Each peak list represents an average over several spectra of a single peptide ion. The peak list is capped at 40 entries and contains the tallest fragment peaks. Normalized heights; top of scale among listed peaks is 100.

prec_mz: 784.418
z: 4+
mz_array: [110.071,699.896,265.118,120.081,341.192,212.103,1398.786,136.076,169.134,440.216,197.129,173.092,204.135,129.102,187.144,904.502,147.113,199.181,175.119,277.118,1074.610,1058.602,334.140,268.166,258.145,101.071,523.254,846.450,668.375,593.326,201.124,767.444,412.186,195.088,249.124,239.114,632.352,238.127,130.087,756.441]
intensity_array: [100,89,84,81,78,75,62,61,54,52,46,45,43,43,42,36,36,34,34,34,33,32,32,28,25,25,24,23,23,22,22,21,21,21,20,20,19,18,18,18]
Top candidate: TYFEGVTPNLDTITALPVQGLHVDLVHGK 0.90
Formula: C143H224N36O43
Theoretical neutral mass: 3133.6448 Da
Matched intensity: 84%
Bond coverage: 11 of 28
Protein: 5-methyltetrahydropteroyltriglutamate--homocysteine methyltransferase (metE, P25665)
Location: 242-270
Taxon: Escherichia coli
Stretches of unproven order: T1-Y2, E4-A15, P17-Q19, G20-L21, D24-V26
Assignments:
147.11 → y1
204.14 → y2
341.19 → y3
668.38 → y6
767.44 → y7
904.50 → y8
1074.61 → y10
1398.79 → y13
699.90 → y13²⁺
756.44 → y14²⁺
265.12 → b2
412.19 → b3
129.10 → y1-H2O
130.09 → y1-NH3
593.33 → y11-NH3²⁺
169.13 → internal PV-CO
173.09 → internal TA
195.09 → internal HG
197.13 → internal PV
201.12 → internal VT
212.10 → internal PN
249.12 → internal FE-CO
258.15 → internal GVT
277.12 → internal FE
334.14 → internal FEG
440.22 → internal PNLD
632.35 → internal PVQGLH
101.07 → immonium Q
110.07 → immonium H
120.08 → immonium F
136.08 → immonium Y

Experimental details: organism=Escherichia coli. Fragmentation mode: HCD.